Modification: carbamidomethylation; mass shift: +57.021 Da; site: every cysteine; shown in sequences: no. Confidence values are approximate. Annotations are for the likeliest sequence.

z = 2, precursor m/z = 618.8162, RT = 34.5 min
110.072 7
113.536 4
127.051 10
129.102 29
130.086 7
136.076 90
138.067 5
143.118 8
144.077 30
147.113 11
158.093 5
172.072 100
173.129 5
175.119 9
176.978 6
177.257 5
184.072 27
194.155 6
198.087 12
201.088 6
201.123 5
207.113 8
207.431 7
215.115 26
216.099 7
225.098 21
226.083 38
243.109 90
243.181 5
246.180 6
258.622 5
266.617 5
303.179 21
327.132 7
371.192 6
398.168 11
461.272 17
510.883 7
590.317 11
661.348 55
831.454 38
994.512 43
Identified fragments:
147.113  y1
246.180  y2
461.272  y4
590.317  y5
661.348  y6
831.454  y8
994.512  y9
172.072  b2
243.109  b3
129.102  y1-H2O
130.086  y1-NH3
225.098  b3-H2O
226.083  b3-NH3
144.077  a2
215.115  a3
173.129  int(TV-CO)
198.087  int(NT-H2O)
201.088  int(AE)
201.123  int(TV)
216.099  int(NT)
371.192  int(GIAE)
136.076  immonium Y
Hits:
- NGAYGIAENTVK - 0.99
Calculated monoisotopic mass: 1235.6146 Da; Precursor mass error: +2.6 ppm; Explained intensity: 79%; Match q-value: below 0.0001; Measured neutral mass: 1235.618 Da

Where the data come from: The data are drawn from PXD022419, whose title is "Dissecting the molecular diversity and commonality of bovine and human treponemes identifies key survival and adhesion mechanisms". Sample details: material: cell pellet. The protease used was trypsin. The mass spectrometer used for acquisition was Q Exactive.